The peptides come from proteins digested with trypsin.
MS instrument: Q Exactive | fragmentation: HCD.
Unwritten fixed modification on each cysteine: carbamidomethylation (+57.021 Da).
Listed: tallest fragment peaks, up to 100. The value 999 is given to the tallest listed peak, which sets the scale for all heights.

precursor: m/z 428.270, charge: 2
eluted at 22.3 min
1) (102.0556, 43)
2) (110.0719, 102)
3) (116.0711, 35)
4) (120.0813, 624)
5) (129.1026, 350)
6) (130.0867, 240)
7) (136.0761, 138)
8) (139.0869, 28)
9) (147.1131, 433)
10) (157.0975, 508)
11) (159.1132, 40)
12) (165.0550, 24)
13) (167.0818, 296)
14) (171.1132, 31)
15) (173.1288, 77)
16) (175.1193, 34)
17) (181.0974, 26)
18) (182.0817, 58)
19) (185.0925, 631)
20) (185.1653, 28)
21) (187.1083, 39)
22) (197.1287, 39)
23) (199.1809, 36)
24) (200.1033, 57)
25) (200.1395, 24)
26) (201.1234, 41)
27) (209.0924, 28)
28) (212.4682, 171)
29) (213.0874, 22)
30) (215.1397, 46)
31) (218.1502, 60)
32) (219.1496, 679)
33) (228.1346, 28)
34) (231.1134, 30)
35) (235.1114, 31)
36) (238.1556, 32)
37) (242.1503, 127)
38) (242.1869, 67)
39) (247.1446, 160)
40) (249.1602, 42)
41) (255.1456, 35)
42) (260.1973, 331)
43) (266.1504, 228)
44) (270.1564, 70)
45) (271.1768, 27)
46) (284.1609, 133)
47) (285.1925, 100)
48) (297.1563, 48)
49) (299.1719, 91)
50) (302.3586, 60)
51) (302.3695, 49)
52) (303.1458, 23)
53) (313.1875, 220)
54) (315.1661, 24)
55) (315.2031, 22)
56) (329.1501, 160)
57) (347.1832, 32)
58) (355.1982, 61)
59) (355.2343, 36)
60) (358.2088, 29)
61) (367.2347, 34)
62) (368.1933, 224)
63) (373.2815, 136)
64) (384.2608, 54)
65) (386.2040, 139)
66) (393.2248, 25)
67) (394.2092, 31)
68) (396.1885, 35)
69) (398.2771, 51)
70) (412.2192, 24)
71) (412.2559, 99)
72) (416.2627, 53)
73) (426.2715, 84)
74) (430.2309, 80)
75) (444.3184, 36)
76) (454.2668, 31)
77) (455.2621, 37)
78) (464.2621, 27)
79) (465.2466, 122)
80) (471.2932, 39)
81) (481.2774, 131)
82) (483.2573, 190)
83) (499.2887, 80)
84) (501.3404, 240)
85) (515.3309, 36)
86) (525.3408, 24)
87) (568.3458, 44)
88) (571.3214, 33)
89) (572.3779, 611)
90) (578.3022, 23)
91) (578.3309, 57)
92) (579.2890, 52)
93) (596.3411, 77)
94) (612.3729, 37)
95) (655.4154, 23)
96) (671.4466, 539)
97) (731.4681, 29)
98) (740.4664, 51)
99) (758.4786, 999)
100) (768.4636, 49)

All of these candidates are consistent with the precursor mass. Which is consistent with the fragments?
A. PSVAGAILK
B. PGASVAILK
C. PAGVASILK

Answer A: PSVAGAILK.

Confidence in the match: 99%
Labelled peaks:
y1+	147.1131
y2+	260.1973
y3+	373.2815
y4+	444.3184
y5+	501.3404
y6+	572.3779
y7+	671.4466
y8+	758.4786
b2+	185.0925
b3+	284.1609
b4+	355.1982
b5+	412.2192
b6+	483.2573
b7+	596.3411
y1-H2O+	129.1026
y1-NH3+	130.0867
y2-H2O+	242.1869
y8-H2O+	740.4664
b2-H2O+	167.0818
b3-H2O+	266.1504
b5-H2O+	394.2092
b6-H2O+	465.2466
b7-H2O+	578.3309
a2+	157.0975
a6+	455.2621
a7+	568.3458
int(SV-CO)	159.1132
int(VA)	171.1132
int(SV)	187.1083
int(AGA)	200.1033
int(VAG)	228.1346
int(GAI)	242.1503
int(VAGA)	299.1719
int(AGAI)	313.1875
int(SVAG)	315.1661
int(GAIL)	355.2343